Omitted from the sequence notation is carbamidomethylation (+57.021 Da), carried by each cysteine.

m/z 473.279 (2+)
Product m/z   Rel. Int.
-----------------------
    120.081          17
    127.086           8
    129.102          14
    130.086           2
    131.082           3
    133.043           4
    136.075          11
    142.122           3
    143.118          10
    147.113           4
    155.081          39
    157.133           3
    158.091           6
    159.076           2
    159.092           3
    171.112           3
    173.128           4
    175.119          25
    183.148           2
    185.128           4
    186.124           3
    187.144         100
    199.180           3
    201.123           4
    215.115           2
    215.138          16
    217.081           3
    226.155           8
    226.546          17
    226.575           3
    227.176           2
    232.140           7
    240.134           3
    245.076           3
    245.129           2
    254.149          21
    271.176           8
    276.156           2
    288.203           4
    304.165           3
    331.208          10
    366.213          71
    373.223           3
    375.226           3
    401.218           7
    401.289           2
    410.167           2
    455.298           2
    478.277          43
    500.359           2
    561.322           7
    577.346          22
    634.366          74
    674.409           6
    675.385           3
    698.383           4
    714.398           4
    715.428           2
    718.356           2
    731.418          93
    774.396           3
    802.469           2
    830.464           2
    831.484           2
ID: TLPGVFVGR
How sure: high, 99%
PTMs: none
Cleavages seen: 7 of 8
Species: Fervidobacterium pennivorans
Measured neutral mass: 944.543 Da
Marked peaks: {"120.08": "imm F", "127.09": "internal PG-28", "155.08": "internal PG", "158.09": "y1-17", "175.12": "y1", "187.14": "a2", "215.12": "y2-17", "215.14": "b2", "232.14": "y2", "254.15": "internal PGV", "304.17": "internal GVF", "331.21": "y3", "366.21": "y7^2+", "401.22": "internal PGVF", "478.28": "y4", "577.35": "y5", "634.37": "y6", "714.40": "y7-17", "731.42": "y7"}

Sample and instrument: The analysed material came from Fervidobacterium pennivorans DSM 9078. Protease: trypsin. The data come from Orbitrap Exploris 480.